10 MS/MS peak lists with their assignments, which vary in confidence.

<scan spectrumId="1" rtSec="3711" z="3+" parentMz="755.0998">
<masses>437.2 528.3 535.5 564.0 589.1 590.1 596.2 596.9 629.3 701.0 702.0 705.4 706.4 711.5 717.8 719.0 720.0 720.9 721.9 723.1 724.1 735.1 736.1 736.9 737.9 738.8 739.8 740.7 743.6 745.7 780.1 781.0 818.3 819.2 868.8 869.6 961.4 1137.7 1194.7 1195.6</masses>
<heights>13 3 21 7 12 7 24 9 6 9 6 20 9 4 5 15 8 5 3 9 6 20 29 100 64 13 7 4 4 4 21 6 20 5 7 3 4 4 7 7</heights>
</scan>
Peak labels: 528.3 -> b6, 535.5 -> y11++, 564.0 -> y12++, 589.1 -> b13-H2O++, 629.3 -> b7, 705.4 -> y7, 706.4 -> y7 13C, 780.1 -> b17++, 818.3 -> y17++ or y8, 961.4 -> y20++, 1137.7 -> b12, 1194.7 -> b13
Top hit: [Acetyl]-ATGANATPLGKLGPPGLPPLPGPK
Probability correct: 90%

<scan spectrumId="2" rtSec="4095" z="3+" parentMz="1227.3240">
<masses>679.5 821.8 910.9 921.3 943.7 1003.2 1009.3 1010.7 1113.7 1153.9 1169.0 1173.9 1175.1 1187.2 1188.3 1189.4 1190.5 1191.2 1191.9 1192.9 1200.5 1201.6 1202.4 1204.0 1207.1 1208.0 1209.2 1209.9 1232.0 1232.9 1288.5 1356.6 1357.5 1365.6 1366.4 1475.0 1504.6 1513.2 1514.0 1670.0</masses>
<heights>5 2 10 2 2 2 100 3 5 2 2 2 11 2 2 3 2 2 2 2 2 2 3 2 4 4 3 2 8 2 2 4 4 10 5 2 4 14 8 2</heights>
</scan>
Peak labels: 679.5 -> y12++, 910.9 -> y26+++, 1009.3 -> y29+++, 1175.1 -> y34+++ or y22-NH3++, 1232.0 -> y23++, 1365.6 -> y26++, 1513.2 -> y29++
Top hit: ASPSPTDPVVPAVPIGPPPAGFRDILLREGPEGFAR
Probability correct: 60%

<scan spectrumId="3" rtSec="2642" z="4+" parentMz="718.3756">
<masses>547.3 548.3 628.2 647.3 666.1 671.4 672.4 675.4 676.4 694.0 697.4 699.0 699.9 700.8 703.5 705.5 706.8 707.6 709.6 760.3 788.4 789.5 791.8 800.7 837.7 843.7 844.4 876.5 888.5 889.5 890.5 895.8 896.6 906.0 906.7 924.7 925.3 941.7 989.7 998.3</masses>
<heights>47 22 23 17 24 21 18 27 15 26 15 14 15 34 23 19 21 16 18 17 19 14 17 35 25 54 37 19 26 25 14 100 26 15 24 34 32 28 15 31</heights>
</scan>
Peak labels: 671.4 -> y6, 705.5 -> y13++, 791.8 -> y15++, 800.7 -> y22+++, 843.7 -> y23+++, 876.5 -> b8, 895.8 -> y25+++, 906.0 -> y17++, 924.7 -> y26+++, 941.7 -> y18++, 998.3 -> y19++
Top hit: VSGVEC[Carbamidomethyl]MIIANDATVKGGAYYPVTVKK
Probability correct: 90%

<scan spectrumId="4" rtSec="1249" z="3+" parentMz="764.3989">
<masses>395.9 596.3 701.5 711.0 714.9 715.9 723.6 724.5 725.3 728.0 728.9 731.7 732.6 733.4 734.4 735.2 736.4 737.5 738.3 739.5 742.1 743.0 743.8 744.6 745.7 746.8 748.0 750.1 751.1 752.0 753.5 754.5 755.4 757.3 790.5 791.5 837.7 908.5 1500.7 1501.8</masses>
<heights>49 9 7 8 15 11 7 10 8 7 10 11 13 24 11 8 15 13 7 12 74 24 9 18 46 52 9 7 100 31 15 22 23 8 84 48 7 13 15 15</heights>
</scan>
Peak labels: 395.9 -> b7++, 731.7 -> b13-H2O++, 751.1 -> y13++, 790.5 -> b7, 791.5 -> b7 13C, 908.5 -> y8-H2O
Top hit: [Acetyl]-DSTSFLPTFLDVDLTISHIK
Probability correct: 25%
Lower-ranked matches: TLSSPSNRPSGETSVPPPPAVGR picked at isotope +1 25%

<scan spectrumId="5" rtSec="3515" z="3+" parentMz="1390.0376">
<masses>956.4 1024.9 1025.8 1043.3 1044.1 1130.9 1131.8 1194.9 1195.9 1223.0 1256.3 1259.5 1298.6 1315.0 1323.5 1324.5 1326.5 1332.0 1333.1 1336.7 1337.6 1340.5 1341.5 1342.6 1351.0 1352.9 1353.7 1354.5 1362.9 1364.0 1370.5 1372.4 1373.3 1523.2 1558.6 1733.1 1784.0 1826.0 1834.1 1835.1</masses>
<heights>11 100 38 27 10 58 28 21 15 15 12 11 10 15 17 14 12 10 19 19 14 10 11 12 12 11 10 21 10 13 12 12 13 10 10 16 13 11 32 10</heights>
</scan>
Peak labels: 1024.9 -> y20++, 1130.9 -> y22++, 1194.9 -> y23++, 1259.5 -> b23++ or y24++, 1323.5 -> y25++, 1523.2 -> y28++, 1558.6 -> y29++
Top hit: STTGAVTTGNYANWVQEKPDHLFTGLIGGTNNRAPGVPAR
Probability correct: 90%

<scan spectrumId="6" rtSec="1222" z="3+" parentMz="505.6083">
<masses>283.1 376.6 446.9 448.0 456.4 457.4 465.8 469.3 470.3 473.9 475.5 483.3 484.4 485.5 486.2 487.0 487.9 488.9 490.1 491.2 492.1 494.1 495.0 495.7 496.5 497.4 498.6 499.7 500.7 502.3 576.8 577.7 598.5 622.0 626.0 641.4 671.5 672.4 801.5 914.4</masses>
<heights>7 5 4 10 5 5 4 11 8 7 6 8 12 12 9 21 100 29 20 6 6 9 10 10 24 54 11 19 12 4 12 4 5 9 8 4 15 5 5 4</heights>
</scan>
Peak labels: 448.0 -> b11+++ or y11+++, 484.4 -> y4-H2O, 486.2 -> y8++, 499.7 -> prec-H2O+++, 502.3 -> y4, 622.0 -> y10++, 801.5 -> b6, 914.4 -> b7
Top hit: [Acetyl]-MVDREQLVQKAR
Probability correct: 90%

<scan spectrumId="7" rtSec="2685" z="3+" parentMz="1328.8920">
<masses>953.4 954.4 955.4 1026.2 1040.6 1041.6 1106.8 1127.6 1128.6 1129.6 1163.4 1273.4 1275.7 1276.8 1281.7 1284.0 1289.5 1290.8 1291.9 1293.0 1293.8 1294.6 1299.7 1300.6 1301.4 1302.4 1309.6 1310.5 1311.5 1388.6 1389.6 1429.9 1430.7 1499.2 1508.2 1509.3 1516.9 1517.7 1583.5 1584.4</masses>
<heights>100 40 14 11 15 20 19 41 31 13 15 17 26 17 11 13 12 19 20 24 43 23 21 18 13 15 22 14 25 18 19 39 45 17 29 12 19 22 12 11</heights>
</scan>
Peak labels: 953.4 -> y10, 954.4 -> y10 13C, 1040.6 -> y11, 1127.6 -> y12, 1128.6 -> y12 13C, 1299.7 -> y14, 1300.6 -> y14 13C, 1388.6 -> b11, 1389.6 -> b11 13C, 1429.9 -> b26++, 1516.9 -> b28++, 1583.5 -> y31++
Top hit: [Acetyl]-SVLGEYERHC[Carbamidomethyl]DSINSDFGSESGGC[Carbamidomethyl]GDSSPGPSASQGPR
Probability correct: 90%

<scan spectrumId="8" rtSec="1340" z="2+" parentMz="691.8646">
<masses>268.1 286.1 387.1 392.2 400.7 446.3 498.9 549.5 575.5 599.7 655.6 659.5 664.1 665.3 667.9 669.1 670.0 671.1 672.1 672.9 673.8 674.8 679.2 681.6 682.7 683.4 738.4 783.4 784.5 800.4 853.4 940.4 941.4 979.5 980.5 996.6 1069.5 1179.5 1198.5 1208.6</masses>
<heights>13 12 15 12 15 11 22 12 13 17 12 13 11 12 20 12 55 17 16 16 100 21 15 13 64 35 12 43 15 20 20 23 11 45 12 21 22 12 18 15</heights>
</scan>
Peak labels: 268.1 -> b3-H2O, 286.1 -> b3, 387.1 -> b4, 400.7 -> y7++, 498.9 -> y9++, 549.5 -> y10++, 682.7 -> prec-H2O++, 783.4 -> y7-NH3, 784.5 -> y7-NH3 13C, 800.4 -> y7, 979.5 -> y9-NH3, 980.5 -> y9-NH3 13C, 996.6 -> y9, 1208.6 -> b12
Top hit: [Acetyl]-ATATPVPPRMGSR
Probability correct: 90%

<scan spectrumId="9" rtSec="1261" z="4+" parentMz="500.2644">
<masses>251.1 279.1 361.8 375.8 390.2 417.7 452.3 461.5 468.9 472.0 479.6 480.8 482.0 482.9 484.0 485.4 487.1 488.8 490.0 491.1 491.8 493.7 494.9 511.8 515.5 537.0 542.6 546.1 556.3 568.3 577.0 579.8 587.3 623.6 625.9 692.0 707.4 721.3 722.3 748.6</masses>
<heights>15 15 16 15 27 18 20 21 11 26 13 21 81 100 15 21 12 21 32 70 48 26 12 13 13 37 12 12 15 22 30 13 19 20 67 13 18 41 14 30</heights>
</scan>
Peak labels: 390.2 -> y4, 485.4 -> b9++ or y5-H2O, 515.5 -> y9++, 537.0 -> b14+++, 579.8 -> y10++, 623.6 -> y11++, 692.0 -> b12++, 748.6 -> b13++
Top hit: GRPLAEESEQERLLGGTR
Probability correct: 90%

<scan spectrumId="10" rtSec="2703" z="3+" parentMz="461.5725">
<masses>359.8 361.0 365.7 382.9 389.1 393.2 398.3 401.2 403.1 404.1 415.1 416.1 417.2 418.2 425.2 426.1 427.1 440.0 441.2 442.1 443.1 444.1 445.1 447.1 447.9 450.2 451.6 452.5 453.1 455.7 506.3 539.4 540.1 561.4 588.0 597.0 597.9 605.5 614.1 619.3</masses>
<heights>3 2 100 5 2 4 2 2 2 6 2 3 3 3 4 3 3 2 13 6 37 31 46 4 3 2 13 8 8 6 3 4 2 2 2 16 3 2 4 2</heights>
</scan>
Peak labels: 365.7 -> y8+++, 393.2 -> y3, 506.3 -> y4, 619.3 -> y5
Top hit: [Acetyl]-MDYRRLLMSR
Probability correct: 90%

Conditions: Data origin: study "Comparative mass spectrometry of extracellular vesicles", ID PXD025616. The study covers Homo sapiens and Mus musculus. Sample details: treatment: ITGAV immunoprecipitation; extract: anti-ITGAV pull-down with streptavidin magnetic beads. The enzyme used for digestion was trypsin. Run on Orbitrap Fusion Lumos, fragmented with CID. Expect fragment mass errors of up to 0.5 m/z.